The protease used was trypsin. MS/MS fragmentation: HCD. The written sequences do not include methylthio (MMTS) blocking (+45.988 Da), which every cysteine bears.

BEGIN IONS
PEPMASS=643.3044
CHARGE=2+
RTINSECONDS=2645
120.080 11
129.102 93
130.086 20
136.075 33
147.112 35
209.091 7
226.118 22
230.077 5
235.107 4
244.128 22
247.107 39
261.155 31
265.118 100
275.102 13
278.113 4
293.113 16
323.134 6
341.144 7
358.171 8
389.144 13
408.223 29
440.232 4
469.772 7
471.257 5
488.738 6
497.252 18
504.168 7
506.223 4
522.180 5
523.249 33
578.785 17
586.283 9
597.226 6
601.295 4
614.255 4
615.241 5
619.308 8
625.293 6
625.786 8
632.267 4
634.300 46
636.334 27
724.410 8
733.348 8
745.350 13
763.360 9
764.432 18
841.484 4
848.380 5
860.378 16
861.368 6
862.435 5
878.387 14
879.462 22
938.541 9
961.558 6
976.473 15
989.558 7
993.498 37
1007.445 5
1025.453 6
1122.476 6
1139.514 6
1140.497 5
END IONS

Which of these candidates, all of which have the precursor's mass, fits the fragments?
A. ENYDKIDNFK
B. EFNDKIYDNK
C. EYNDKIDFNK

Which one? C, EYNDKIDFNK.

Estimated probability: 99%
Peak labels: 147.11 y(1), 261.16 y(2), 408.22 y(3), 523.25 y(4), 636.33 y(5), 764.43 y(6), 879.46 y(7), 440.23 y(7)(2+), 993.50 y(8), 497.25 y(8)(2+), 578.79 y(9)(2+), 293.11 b(2), 522.18 b(4), 763.36 b(6), 878.39 b(7), 1025.45 b(8), 129.10 y(1)-H2O, 130.09 y(1)-NH3, 244.13 y(2)-NH3, 506.22 y(4)-NH3, 619.31 y(5)-NH3, 862.44 y(7)-NH3, 976.47 y(8)-NH3, 488.74 y(8)-NH3(2+), 275.10 b(2)-H2O, 389.14 b(3)-H2O, 504.17 b(4)-H2O, 632.27 b(5)-H2O, 745.35 b(6)-H2O, 860.38 b(7)-H2O, 861.37 b(7)-NH3, 1007.45 b(8)-H2O, 1122.48 b(9)-NH3, 265.12 a(2), 634.30 precursor-H2O(2+), 230.08 int ND, 278.11 int YN, 358.17 int NDK, 471.26 int NDKI, 120.08 immonium F, 136.08 immonium Y